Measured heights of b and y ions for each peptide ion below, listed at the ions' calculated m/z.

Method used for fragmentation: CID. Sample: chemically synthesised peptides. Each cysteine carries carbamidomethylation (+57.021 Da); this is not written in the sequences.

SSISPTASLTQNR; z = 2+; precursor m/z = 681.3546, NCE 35
(288.155 m/z, 4) = b3+; (289.162 m/z, 5) = y2+;
(375.187 m/z, 24) = b4+; (395.214 m/z, 1) = y7++;
(417.220 m/z, 9) = y3+; (445.738 m/z, 1) = y8++;
(472.240 m/z, 1) = b5+; (494.265 m/z, 44) = y9++;
(518.268 m/z, 24) = y4+; (537.781 m/z, 47) = y10++;
(573.288 m/z, 3) = b6+; (594.323 m/z, 17) = y11++;
(631.352 m/z, 12) = y5+; (637.839 m/z, 2) = y12++;
(644.325 m/z, 9) = b7+; (718.384 m/z, 32) = y6+;
(731.357 m/z, 3) = b8+; (789.421 m/z, 10) = y7+;
(844.441 m/z, 5) = b9+; (890.469 m/z, 6) = y8+;
(945.489 m/z, 2) = b10+; (987.522 m/z, 100) = y9+;
(1073.547 m/z, 3) = b11+; (1074.554 m/z, 34) = y10+;
(1187.590 m/z, 3) = b12+; (1187.638 m/z, 3) = y11+

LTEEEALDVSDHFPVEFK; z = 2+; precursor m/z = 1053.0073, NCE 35
(473.224 m/z, 2) = b4+; (522.292 m/z, 3) = y4+;
(619.345 m/z, 43) = y5+; (660.317 m/z, 2) = y11++;
(673.304 m/z, 12) = b6+; (716.859 m/z, 8) = y12++;
(752.378 m/z, 3) = y13++; (766.413 m/z, 20) = y6+;
(786.388 m/z, 3) = b7+; (792.365 m/z, 5) = b14++;
(841.899 m/z, 17) = b15++; (881.420 m/z, 11) = y15++;
(901.415 m/z, 100) = b8+; (906.420 m/z, 8) = b16++;
(945.941 m/z, 4) = y16++; (996.465 m/z, 20) = y17++;
(1018.499 m/z, 17) = y8+; (1105.531 m/z, 33) = y9+;
(1202.542 m/z, 6) = b11+; (1204.600 m/z, 28) = y10+;
(1319.627 m/z, 47) = y11+; (1339.601 m/z, 16) = b12+;
(1432.711 m/z, 19) = y12+; (1486.670 m/z, 41) = b13+;
(1503.748 m/z, 16) = y13+; (1632.790 m/z, 11) = y14+;
(1682.791 m/z, 1) = b15+; (1811.833 m/z, 21) = b16+;
(1958.902 m/z, 10) = b17+

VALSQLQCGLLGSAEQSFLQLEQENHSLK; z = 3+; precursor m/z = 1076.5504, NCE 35
(347.229 m/z, 1) = y3+; (364.190 m/z, 1) = y6++;
(371.229 m/z, 1) = b4+; (428.220 m/z, 1) = y7++;
(484.288 m/z, 1) = y4+; (492.741 m/z, 1) = y8++;
(499.287 m/z, 3) = b5+; (549.283 m/z, 1) = y9++;
(598.331 m/z, 1) = y5+; (612.372 m/z, 6) = b6+;
(613.312 m/z, 3) = y10++; (669.854 m/z, 2) = y11++;
(727.373 m/z, 2) = y6+; (740.430 m/z, 4) = b7+;
(743.388 m/z, 2) = y12++; (786.904 m/z, 4) = y13++;
(850.934 m/z, 3) = y14++; (855.432 m/z, 5) = y7+;
(900.461 m/z, 5) = b8+; (915.455 m/z, 5) = y15++;
(950.974 m/z, 10) = y16++; (957.482 m/z, 3) = b9+;
(984.474 m/z, 6) = y8+; (994.490 m/z, 24) = y17++;
(1023.000 m/z, 100) = y18++; (1079.542 m/z, 3) = y19++;
(1097.559 m/z, 4) = y9+; (1136.084 m/z, 9) = y20++;
(1164.595 m/z, 46) = y21++; (1183.650 m/z, 13) = b11+;
(1225.617 m/z, 3) = y10+; (1240.672 m/z, 4) = b12+;
(1244.610 m/z, 70) = y22++; (1308.640 m/z, 55) = y23++;
(1327.704 m/z, 1) = b13+; (1338.701 m/z, 3) = y11+;
(1365.182 m/z, 50) = y24++; (1398.741 m/z, 1) = b14+;
(1429.211 m/z, 12) = y25++; (1472.727 m/z, 18) = y26++;
(1485.770 m/z, 2) = y12+; (1527.784 m/z, 1) = b15+;
(1529.269 m/z, 2) = y27++; (1541.269 m/z, 1) = b28++;
(1564.788 m/z, 1) = y28++; (1572.802 m/z, 2) = y13+;
(1655.842 m/z, 1) = b16+; (1700.860 m/z, 1) = y14+;
(1742.874 m/z, 1) = b17+; (1829.903 m/z, 1) = y15+;
(1889.943 m/z, 1) = b18+; (1987.972 m/z, 1) = y17+

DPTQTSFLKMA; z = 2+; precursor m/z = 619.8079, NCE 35
(213.087 m/z, 2) = b2+; (221.095 m/z, 12) = y2+;
(305.175 m/z, 1) = y5++; (314.135 m/z, 6) = b3+;
(349.190 m/z, 25) = y3+; (399.215 m/z, 3) = y7++;
(442.193 m/z, 13) = b4+; (462.274 m/z, 11) = y4+;
(463.244 m/z, 3) = y8++; (509.764 m/z, 14) = b9++;
(513.768 m/z, 25) = y9++; (543.241 m/z, 16) = b5+;
(562.294 m/z, 33) = y10++; (575.284 m/z, 100) = b10++;
(609.343 m/z, 10) = y5+; (630.273 m/z, 4) = b6+;
(696.375 m/z, 17) = y6+; (777.341 m/z, 11) = b7+;
(797.423 m/z, 27) = y7+; (890.425 m/z, 63) = b8+;
(925.481 m/z, 10) = y8+; (1018.520 m/z, 43) = b9+;
(1026.529 m/z, 5) = y9+; (1123.582 m/z, 1) = y10+;
(1149.561 m/z, 2) = b10+

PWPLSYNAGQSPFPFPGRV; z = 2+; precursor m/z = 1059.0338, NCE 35
(331.209 m/z, 1) = y3+; (381.192 m/z, 1) = b3+;
(428.262 m/z, 16) = y4+; (494.276 m/z, 2) = b4+;
(502.272 m/z, 1) = y9++; (566.301 m/z, 1) = y10++;
(575.330 m/z, 2) = y5+; (581.308 m/z, 1) = b5+;
(630.330 m/z, 1) = y12++; (672.383 m/z, 21) = y6+;
(687.352 m/z, 1) = y13++; (744.372 m/z, 1) = b6+;
(768.883 m/z, 1) = y14++; (812.399 m/z, 2) = y15++;
(819.451 m/z, 2) = y7+; (858.414 m/z, 4) = b7+;
(916.504 m/z, 17) = y8+; (917.468 m/z, 100) = y17++;
(929.452 m/z, 5) = b8+; (986.473 m/z, 3) = b9+;
(1000.494 m/z, 8) = b18++; (1003.536 m/z, 19) = y9+;
(1010.507 m/z, 9) = y18++; (1114.532 m/z, 5) = b10+;
(1131.595 m/z, 3) = y10+; (1188.616 m/z, 13) = y11+;
(1201.564 m/z, 3) = b11+; (1259.653 m/z, 8) = y12+;
(1298.616 m/z, 1) = b12+; (1373.696 m/z, 10) = y13+;
(1445.685 m/z, 6) = b13+; (1536.759 m/z, 7) = y14+;
(1542.738 m/z, 1) = b14+; (1623.791 m/z, 7) = y15+;
(1689.806 m/z, 7) = b15+; (1736.875 m/z, 1) = y16+;
(1786.859 m/z, 1) = b16+; (1833.928 m/z, 12) = y17+;
(1843.880 m/z, 1) = b17+

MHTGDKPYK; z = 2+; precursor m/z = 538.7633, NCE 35
(214.092 m/z, 2) = b4++; (268.166 m/z, 9) = y4++;
(269.107 m/z, 83) = b2+; (310.176 m/z, 7) = y2+;
(354.190 m/z, 1) = y6++; (370.154 m/z, 15) = b3+;
(384.179 m/z, 8) = b7++; (407.229 m/z, 29) = y3+;
(427.176 m/z, 10) = b4+; (465.711 m/z, 100) = b8++;
(473.243 m/z, 35) = y8++; (542.203 m/z, 1) = b5+;
(650.351 m/z, 22) = y5+; (670.298 m/z, 27) = b6+;
(707.372 m/z, 34) = y6+; (767.350 m/z, 6) = b7+;
(808.420 m/z, 88) = y7+; (930.414 m/z, 28) = b8+;
(945.479 m/z, 7) = y8+

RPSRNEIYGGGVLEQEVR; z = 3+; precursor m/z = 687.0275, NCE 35
(249.151 m/z, 2) = b4++; (254.161 m/z, 2) = b2+;
(266.148 m/z, 1) = y4++; (274.187 m/z, 22) = y2+;
(306.172 m/z, 3) = b5++; (330.669 m/z, 1) = y5++;
(341.193 m/z, 3) = b3+; (370.694 m/z, 10) = b6++;
(387.211 m/z, 3) = y6++; (403.230 m/z, 2) = y3+;
(427.236 m/z, 4) = b7++; (465.256 m/z, 2) = y8++;
(493.767 m/z, 2) = y9++; (497.294 m/z, 6) = b4+;
(508.767 m/z, 2) = b8++; (522.278 m/z, 4) = y10++;
(531.289 m/z, 15) = y4+; (537.278 m/z, 6) = b9++;
(565.789 m/z, 2) = b10++; (594.299 m/z, 11) = b11++;
(603.809 m/z, 4) = y11++; (611.337 m/z, 6) = b5+;
(643.834 m/z, 17) = b12++; (660.331 m/z, 17) = y5+;
(660.351 m/z, 17) = y12++; (700.376 m/z, 10) = b13++;
(740.380 m/z, 3) = b6+; (764.897 m/z, 31) = b14++;
(773.415 m/z, 14) = y6+; (828.926 m/z, 13) = b15++;
(853.464 m/z, 4) = b7+; (872.484 m/z, 5) = y7+;
(893.448 m/z, 100) = b16++; (903.461 m/z, 5) = y16++;
(929.505 m/z, 10) = y8+; (942.982 m/z, 15) = b17++;
(951.987 m/z, 34) = y17++; (986.527 m/z, 7) = y9+;
(1016.527 m/z, 1) = b8+; (1043.548 m/z, 13) = y10+;
(1073.549 m/z, 1) = b9+; (1130.570 m/z, 2) = b10+;
(1187.592 m/z, 1) = b11+; (1206.611 m/z, 7) = y11+;
(1286.660 m/z, 1) = b12+; (1319.695 m/z, 4) = y12+;
(1448.738 m/z, 1) = y13+; (1528.787 m/z, 1) = b14+;
(1562.781 m/z, 1) = y14+

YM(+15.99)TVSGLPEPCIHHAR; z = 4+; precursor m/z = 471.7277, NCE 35
(174.096 m/z, 1) = y4+++; (175.119 m/z, 1) = y1+;
(192.111 m/z, 1) = y3++; (246.156 m/z, 1) = y2+;
(265.134 m/z, 1) = y6+++; (297.485 m/z, 1) = y7+++;
(311.106 m/z, 1) = b2+; (317.183 m/z, 1) = y5++;
(340.500 m/z, 1) = y8+++; (372.850 m/z, 97) = y9+++;
(383.215 m/z, 1) = y3+; (397.198 m/z, 1) = y6++;
(410.545 m/z, 23) = y10+++; (412.154 m/z, 1) = b3+;
(429.552 m/z, 2) = y11+++; (445.724 m/z, 9) = y7++;
(458.563 m/z, 4) = y12+++; (510.246 m/z, 2) = y8++;
(511.222 m/z, 1) = b4+; (520.274 m/z, 1) = y4+;
(525.268 m/z, 1) = y14+++; (558.772 m/z, 100) = y9++;
(570.597 m/z, 1) = b15+++; (574.280 m/z, 1) = y15+++;
(598.254 m/z, 1) = b5+; (615.314 m/z, 30) = y10++;
(633.358 m/z, 2) = y5+; (655.276 m/z, 21) = b6+;
(687.341 m/z, 1) = y12++; (736.875 m/z, 1) = y13++;
(751.344 m/z, 2) = b13++; (768.360 m/z, 12) = b7+;
(793.389 m/z, 1) = y6+; (819.874 m/z, 1) = b14++;
(855.392 m/z, 1) = b15++

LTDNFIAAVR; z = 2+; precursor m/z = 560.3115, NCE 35
(175.119 m/z, 9) = y1+; (215.139 m/z, 13) = b2+;
(265.176 m/z, 1) = y5++; (274.187 m/z, 10) = y2+;
(330.166 m/z, 5) = b3+; (345.224 m/z, 23) = y3+;
(416.262 m/z, 71) = y4+; (444.209 m/z, 18) = b4+;
(453.246 m/z, 4) = y8++; (503.769 m/z, 23) = y9++;
(529.346 m/z, 100) = y5+; (591.277 m/z, 20) = b5+;
(676.414 m/z, 46) = y6+; (704.361 m/z, 19) = b6+;
(775.398 m/z, 5) = b7+; (790.457 m/z, 24) = y7+;
(846.436 m/z, 4) = b8+; (905.484 m/z, 60) = y8+;
(945.504 m/z, 12) = b9+; (1006.532 m/z, 9) = y9+

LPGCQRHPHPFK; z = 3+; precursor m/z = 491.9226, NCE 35
(147.113 m/z, 1) = y1+; (211.144 m/z, 2) = b2+;
(268.166 m/z, 1) = b3+; (294.181 m/z, 1) = y2+;
(313.176 m/z, 10) = y5++; (356.682 m/z, 3) = b6++;
(381.706 m/z, 1) = y6++; (391.234 m/z, 14) = y3+;
(425.211 m/z, 9) = b7++; (428.196 m/z, 1) = b4+;
(459.756 m/z, 2) = y7++; (473.737 m/z, 4) = b8++;
(523.786 m/z, 2) = y8++; (528.293 m/z, 8) = y4+;
(542.267 m/z, 20) = b9++; (556.255 m/z, 1) = b5+;
(590.793 m/z, 2) = b10++; (603.801 m/z, 3) = y9++;
(625.346 m/z, 5) = y5+; (632.312 m/z, 52) = y10++;
(664.327 m/z, 64) = b11++; (680.838 m/z, 100) = y11++;
(712.356 m/z, 5) = b6+; (762.405 m/z, 1) = y6+;
(849.415 m/z, 4) = b7+; (918.506 m/z, 1) = y7+;
(946.468 m/z, 1) = b8+; (1046.564 m/z, 1) = y8+;
(1083.526 m/z, 1) = b9+

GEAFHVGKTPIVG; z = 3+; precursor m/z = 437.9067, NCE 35
(175.108 m/z, 5) = y2+; (187.071 m/z, 16) = b2+;
(258.108 m/z, 2) = b3+; (288.192 m/z, 1) = y3+;
(321.156 m/z, 1) = b6++; (336.208 m/z, 1) = y7++;
(349.666 m/z, 1) = b7++; (385.245 m/z, 1) = y4+;
(385.742 m/z, 1) = y8++; (405.177 m/z, 1) = b4+;
(454.272 m/z, 3) = y9++; (464.238 m/z, 1) = b9++;
(486.292 m/z, 1) = y5+; (512.764 m/z, 1) = b10++;
(527.806 m/z, 17) = y10++; (542.236 m/z, 1) = b5+;
(563.324 m/z, 100) = y11++; (569.306 m/z, 47) = b11++;
(614.387 m/z, 1) = y6+; (618.840 m/z, 19) = b12++;
(627.846 m/z, 1) = y12++; (641.304 m/z, 1) = b6+;
(671.409 m/z, 2) = y7+; (698.326 m/z, 1) = b7+;
(770.477 m/z, 1) = y8+; (826.421 m/z, 1) = b8+;
(927.468 m/z, 1) = b9+

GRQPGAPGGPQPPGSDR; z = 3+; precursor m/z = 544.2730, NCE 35
(175.119 m/z, 1) = y1+; (189.093 m/z, 1) = y3++;
(214.130 m/z, 1) = b2+; (266.130 m/z, 2) = y5++;
(284.154 m/z, 1) = b6++; (290.146 m/z, 1) = y2+;
(314.656 m/z, 45) = y6++; (332.680 m/z, 2) = b7++;
(342.188 m/z, 6) = b3+; (361.191 m/z, 1) = b8++;
(377.178 m/z, 1) = y3+; (378.685 m/z, 1) = y7++;
(389.701 m/z, 11) = b9++; (427.212 m/z, 25) = y8++;
(434.199 m/z, 2) = y4+; (438.228 m/z, 5) = b10++;
(439.241 m/z, 2) = b4+; (455.723 m/z, 6) = y9++;
(496.263 m/z, 1) = b5+; (502.257 m/z, 100) = b11++;
(531.252 m/z, 12) = y5+; (532.760 m/z, 54) = y11++;
(567.300 m/z, 44) = b6+; (568.278 m/z, 13) = y12++;
(596.789 m/z, 1) = y13++; (599.310 m/z, 1) = b13++;
(628.305 m/z, 91) = y6+; (645.315 m/z, 14) = y14++;
(664.353 m/z, 1) = b7+; (671.337 m/z, 1) = b15++;
(709.345 m/z, 1) = y15++; (721.374 m/z, 6) = b8+;
(728.850 m/z, 2) = b16++; (756.363 m/z, 2) = y7+;
(778.395 m/z, 23) = b9+; (787.395 m/z, 1) = y16++;
(853.416 m/z, 4) = y8+; (875.448 m/z, 1) = b10+;
(910.438 m/z, 2) = y9+; (967.459 m/z, 1) = y10+;
(1003.507 m/z, 16) = b11+; (1064.512 m/z, 1) = y11+;
(1135.549 m/z, 1) = y12+; (1192.571 m/z, 1) = y13+

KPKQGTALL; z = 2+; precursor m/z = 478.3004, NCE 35
(226.155 m/z, 23) = b2+; (245.186 m/z, 12) = y2+;
(270.169 m/z, 1) = b5++; (316.223 m/z, 1) = y3+;
(320.692 m/z, 1) = b6++; (354.250 m/z, 6) = b3+;
(356.211 m/z, 2) = b7++; (365.727 m/z, 1) = y7++;
(412.753 m/z, 100) = b8++; (414.253 m/z, 9) = y8++;
(417.271 m/z, 1) = y4+; (482.309 m/z, 1) = b4+;
(539.330 m/z, 2) = b5+; (602.351 m/z, 4) = y6+;
(640.378 m/z, 7) = b6+; (711.415 m/z, 19) = b7+;
(730.446 m/z, 16) = y7+; (824.499 m/z, 10) = b8+;
(827.499 m/z, 29) = y8+